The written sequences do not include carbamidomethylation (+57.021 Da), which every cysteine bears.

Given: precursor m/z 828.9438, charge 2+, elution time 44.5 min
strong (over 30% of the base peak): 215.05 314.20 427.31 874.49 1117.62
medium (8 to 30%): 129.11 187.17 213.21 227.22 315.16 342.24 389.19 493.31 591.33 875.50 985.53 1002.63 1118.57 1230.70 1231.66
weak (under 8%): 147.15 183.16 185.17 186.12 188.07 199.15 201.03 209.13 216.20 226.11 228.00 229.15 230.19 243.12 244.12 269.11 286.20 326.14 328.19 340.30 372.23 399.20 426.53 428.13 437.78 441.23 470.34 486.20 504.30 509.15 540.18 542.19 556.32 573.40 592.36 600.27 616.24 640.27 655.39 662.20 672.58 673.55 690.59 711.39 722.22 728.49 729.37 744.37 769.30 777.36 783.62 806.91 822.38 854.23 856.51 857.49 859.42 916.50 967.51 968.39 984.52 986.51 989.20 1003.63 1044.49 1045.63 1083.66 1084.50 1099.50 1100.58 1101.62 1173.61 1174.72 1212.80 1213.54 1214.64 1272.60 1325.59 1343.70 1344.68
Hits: {"DVVLLDQPSVSDNKK": "99%"}
Mods: none; Elemental formula: C71H121N19O26; Monoisotopic mass: 1655.8730 Da; Mass error: +0.0 ppm; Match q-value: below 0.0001; Organism: Mycolicibacterium smegmatis; Neutral mass: 1655.873 Da; Order not fixed by the main ion series: D1-V2, N13-K14
Marked peaks: 129.11 y1-H2O, 147.15 y1, 187.17 a2, 215.05 b2, 286.20 a3, 314.20 b3, 372.23 y3-NH3, 389.19 y3, 399.20 a4, 427.31 b4, 428.13 b4 M+1, 437.78 y8++, 486.20 y4-H2O, 504.30 y4, 573.40 y5-H2O, 591.33 y5, 592.36 y5 M+1, 655.39 b6, 777.36 y7, 856.51 y8-H2O, 857.49 y8-NH3, 874.49 y8, 875.50 y8 M+1, 967.51 b9, 968.39 b9 M+1, 984.52 y9-H2O, 985.53 y9-NH3, 986.51 y9-NH3 M+1, 1002.63 y9, 1003.63 y9 M+1, 1099.50 y10-H2O, 1100.58 y10-NH3, 1101.62 y10-NH3 M+1, 1117.62 y10, 1118.57 y10 M+1, 1230.70 y11, 1231.66 y11 M+1, 1343.70 y12, 1344.68 y12 M+1

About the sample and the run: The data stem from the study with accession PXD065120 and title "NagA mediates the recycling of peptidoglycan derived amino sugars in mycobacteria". Species: Mycolicibacterium smegmatis. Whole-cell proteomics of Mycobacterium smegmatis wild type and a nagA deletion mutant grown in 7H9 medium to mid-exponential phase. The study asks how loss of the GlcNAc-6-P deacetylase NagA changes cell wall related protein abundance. Conditions of this sample: material: whole cells; medium: Middlebrook 7H9; time: mid-exponential phase (OD600 0.8); genotype: wild type. The proteins underwent trypsin digestion. Measured on Orbitrap Fusion. MS2 resolution: low (0.5 m/z tolerance).